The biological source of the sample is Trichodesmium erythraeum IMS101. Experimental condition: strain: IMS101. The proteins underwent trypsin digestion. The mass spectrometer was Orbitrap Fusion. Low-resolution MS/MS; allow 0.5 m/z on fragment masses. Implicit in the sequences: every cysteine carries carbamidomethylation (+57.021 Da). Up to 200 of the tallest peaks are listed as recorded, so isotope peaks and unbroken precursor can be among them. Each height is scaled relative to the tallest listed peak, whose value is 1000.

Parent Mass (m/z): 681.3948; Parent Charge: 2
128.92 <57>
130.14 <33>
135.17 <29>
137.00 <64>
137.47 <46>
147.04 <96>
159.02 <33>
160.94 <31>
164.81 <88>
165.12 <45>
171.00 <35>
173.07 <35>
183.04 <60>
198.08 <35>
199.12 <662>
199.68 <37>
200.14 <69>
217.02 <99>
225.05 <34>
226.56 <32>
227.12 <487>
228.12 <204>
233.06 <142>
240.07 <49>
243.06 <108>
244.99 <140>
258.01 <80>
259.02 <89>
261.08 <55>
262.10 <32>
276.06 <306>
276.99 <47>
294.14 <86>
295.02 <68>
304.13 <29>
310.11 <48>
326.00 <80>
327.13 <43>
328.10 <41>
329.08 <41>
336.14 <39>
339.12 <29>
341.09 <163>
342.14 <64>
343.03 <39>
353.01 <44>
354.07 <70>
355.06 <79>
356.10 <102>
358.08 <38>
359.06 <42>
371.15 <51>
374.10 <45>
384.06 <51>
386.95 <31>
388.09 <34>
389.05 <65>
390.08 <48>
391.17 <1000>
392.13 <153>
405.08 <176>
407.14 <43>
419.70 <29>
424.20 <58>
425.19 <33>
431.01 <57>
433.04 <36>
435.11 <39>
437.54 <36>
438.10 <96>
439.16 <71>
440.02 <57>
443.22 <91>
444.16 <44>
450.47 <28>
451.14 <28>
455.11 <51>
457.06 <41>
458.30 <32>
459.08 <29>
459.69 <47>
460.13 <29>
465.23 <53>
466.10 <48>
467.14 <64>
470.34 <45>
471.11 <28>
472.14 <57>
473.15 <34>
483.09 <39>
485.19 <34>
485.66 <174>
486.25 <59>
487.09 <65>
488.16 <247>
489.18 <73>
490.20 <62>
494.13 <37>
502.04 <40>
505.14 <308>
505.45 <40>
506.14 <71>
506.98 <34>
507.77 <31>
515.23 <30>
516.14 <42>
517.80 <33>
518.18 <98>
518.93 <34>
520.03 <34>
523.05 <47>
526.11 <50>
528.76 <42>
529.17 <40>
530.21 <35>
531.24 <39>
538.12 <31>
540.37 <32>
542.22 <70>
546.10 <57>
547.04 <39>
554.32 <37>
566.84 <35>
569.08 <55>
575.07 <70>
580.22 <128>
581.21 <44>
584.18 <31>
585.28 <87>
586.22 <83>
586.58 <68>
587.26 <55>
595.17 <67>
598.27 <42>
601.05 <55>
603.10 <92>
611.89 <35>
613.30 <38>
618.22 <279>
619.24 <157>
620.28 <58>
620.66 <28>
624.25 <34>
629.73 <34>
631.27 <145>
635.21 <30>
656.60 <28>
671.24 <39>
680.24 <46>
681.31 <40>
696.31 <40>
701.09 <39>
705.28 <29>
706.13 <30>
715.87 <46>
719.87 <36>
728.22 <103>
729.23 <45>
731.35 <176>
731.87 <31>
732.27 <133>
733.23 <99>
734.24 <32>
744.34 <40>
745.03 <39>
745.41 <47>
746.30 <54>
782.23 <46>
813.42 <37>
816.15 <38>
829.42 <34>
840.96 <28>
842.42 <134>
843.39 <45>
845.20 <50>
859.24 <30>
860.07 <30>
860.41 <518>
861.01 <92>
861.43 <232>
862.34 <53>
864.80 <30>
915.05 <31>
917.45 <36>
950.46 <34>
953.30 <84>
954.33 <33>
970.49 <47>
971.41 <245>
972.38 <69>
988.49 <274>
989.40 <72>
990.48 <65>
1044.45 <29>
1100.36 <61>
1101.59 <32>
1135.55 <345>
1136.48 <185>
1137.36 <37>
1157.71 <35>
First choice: LLFQEILNPFK
Conf.: 99%
PTMs: none
Chemical formula: C67H104N14O16
Theoretical neutral mass: 1360.7755 Da
Error: -0.3 ppm
Share of listed intensity explained: 39%
Cleavages seen: 9 of 10
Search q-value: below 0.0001
Taxon: Trichodesmium erythraeum
Order not fixed by the main ion series: none
Fragment ions:
147.04  y1
199.12  a2
227.12  b2
276.06  y2-H2O
294.14  y2
356.10  b3-H2O
391.17  y3
392.13  y3+i
485.19  b4-NH3
488.16  y4-NH3
489.18  y4-NH3+i
505.14  y4
613.30  b5-H2O
618.22  y5
631.27  b5
731.35  y6
744.34  b6
842.42  y7-H2O
860.41  y7
970.49  y8-H2O
971.41  b8 or y8-NH3
988.49  y8
989.40  y8+i
1135.55  y9
1136.48  y9+i